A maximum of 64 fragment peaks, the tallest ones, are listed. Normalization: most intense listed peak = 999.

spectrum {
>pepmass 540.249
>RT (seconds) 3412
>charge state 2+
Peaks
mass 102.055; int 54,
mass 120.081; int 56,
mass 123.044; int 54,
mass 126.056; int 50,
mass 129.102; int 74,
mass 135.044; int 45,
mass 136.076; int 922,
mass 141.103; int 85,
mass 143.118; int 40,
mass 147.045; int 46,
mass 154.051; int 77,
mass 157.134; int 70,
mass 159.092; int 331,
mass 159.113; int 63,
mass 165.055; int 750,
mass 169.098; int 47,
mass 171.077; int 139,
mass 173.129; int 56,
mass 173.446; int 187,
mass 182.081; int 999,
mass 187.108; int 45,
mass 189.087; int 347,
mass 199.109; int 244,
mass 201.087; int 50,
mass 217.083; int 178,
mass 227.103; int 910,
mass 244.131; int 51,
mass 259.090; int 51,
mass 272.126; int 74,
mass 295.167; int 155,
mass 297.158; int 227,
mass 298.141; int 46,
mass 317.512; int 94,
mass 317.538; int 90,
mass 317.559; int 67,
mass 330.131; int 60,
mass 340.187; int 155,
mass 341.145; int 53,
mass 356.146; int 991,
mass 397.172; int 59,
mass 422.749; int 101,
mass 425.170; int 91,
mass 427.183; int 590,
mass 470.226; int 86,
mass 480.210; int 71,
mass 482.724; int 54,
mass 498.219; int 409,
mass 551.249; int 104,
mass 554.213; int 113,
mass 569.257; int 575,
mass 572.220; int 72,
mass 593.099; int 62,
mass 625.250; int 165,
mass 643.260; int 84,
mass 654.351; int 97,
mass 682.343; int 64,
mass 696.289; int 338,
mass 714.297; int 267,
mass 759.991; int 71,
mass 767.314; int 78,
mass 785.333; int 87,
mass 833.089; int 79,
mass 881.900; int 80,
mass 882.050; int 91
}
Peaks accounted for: 182.081: y1, 295.167: y2, 217.083: b2, 572.220: b5, 643.260: b6, 714.297: b7, 785.333: b8, 425.170: b4-H2O, 554.213: b5-H2O, 625.250: b6-H2O, 696.289: b7-H2O, 767.314: b8-H2O, 189.087: a2, 272.126: int(EAA), 330.131: int(EEA), 356.146: int(EPE), 427.183: int(PEEA), 498.219: int(PEEAA), 569.257: int(PEEAAA), 102.055: imm(E), 136.076: imm(Y)
Sequence: SEPEEAAALY
ID confidence: secure, 99%
Modifications: none
Elemental formula: C47H70N10O19
Intensity explained: 56%
Backbone bonds with an ion: 6 of 9
Order not shown by the fragments: S1-E2, P3-E5

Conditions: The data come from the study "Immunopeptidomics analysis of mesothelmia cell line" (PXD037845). The biological source of the sample is Homo sapiens. The samples were not digested with a protease. The data come from Orbitrap Fusion.